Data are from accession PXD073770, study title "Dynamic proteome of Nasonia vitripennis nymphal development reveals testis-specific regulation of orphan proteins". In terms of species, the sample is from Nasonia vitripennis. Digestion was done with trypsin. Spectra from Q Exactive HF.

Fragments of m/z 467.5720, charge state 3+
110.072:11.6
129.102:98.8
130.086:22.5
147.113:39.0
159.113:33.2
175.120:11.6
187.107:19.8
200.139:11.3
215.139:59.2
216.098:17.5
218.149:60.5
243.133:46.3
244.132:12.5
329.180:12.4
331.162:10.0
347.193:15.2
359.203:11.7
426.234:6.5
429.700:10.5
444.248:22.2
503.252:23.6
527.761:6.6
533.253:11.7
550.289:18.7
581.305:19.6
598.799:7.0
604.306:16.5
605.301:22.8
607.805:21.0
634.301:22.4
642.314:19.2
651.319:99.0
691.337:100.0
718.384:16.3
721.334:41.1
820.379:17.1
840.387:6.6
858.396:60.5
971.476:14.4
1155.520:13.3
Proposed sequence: VSDKIHSTADEAK
Reliability: 99%
Modified residues: none; Monoisotopic mass: 1399.6943 Da; Precursor error: -0.1 ppm; Intensity explained: 64%; Bonds covered: 11 of 12; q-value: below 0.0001; Neutral mass: 1399.694 Da; Order not fixed by the main ion series: A9-D10
Ions assigned:
ion	m/z
imm. H	110.072
y(1)-H2O	129.102
y(1)-NH3	130.086
y(1)	147.113
a(2)	159.113
b(2)	187.107
y(2)-H2O	200.139
y(2)	218.149
y(3)-H2O	329.180
SDK internal	331.162
y(3)	347.193
y(8)(2+)	429.700
SDKI internal	444.248
b(10)(2+)	527.761
y(5)	533.253
y(10)(2+)	550.289
y(11)-H2O(2+)	598.799
y(11)(2+)	607.805
y(6)	634.301
y(12)-H2O(2+)	642.314
y(12)(2+)	651.319
y(7)	721.334
y(8)-H2O	840.387
y(8)	858.396
y(9)	971.476
Apparently also in the isolation window: LESTGSPSR [z=2] - y(1) 175.120, b(2) 243.133, y(3) 359.203, y(5) 503.252, y(6) 604.306, y(7) 691.337, y(8) 820.379